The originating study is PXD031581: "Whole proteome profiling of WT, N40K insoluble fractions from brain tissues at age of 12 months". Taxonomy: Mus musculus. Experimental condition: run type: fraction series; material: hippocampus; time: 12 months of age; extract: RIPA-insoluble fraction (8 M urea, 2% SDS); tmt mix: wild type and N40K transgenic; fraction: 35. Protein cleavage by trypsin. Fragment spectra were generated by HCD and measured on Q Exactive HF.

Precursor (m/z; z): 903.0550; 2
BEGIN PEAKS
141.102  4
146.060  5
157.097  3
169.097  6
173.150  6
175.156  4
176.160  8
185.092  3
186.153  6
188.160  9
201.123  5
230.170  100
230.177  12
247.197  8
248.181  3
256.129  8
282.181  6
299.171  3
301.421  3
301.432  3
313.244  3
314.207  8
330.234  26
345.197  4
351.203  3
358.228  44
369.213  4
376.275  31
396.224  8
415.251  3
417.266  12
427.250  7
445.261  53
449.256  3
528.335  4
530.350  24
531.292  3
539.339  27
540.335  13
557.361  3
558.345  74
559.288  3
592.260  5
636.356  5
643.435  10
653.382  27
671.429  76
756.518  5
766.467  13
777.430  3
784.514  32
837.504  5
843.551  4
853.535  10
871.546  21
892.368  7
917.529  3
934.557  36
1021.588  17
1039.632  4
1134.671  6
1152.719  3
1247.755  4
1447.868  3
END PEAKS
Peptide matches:
1. [TMT6plex]-QSLLLSPALNYK[TMT6plex] 99%
Molecular formula: C78[13C]8H143N17[15N]2O22; Monoisotopic mass: 1804.0864 Da; Precursor error: +5.0 ppm; Share of listed intensity explained: 88%; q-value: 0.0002; Protein: Prickle-like protein 1 (Prickle1, Q3U5C7); Residues: 348-359; Taxon: Mus musculus; Order taken from the database: none
Ions assigned: 141.10 [PA-CO internal]; 157.10 [SP-CO internal]; 169.10 [PA internal]; 185.09 [SP internal]; 201.12 [SL internal]; 230.17 [whole tag]; 256.13 [SPA internal]; 282.18 [PAL internal]; 299.17 [ALN internal]; 314.21 [SLL internal]; 330.23 [a1]; 358.23 [b1]; 369.21 [LSPA internal]; 376.28 [y1]; 396.22 [PALN internal]; 417.27 [a2]; 427.25 [b2-H2O]; 445.26 [b2]; 530.35 [a3]; 539.34 [y2]; 540.34 [b3-H2O]; 558.35 [b3]; 559.29 [PALNY internal]; 636.36 [y3-NH3]; 643.44 [a4]; 653.38 [y3]; 671.43 [b4]; 756.52 [a5]; 766.47 [y4]; 784.51 [b5]; 837.50 [y5]; 843.55 [a6]; 853.54 [b6-H2O]; 871.55 [b6]; 917.53 [y6-NH3]; 934.56 [y6]; 1021.59 [y7]; 1039.63 [b8]; 1134.67 [y8]; 1152.72 [b9]; 1247.76 [y9]; 1447.87 [y11]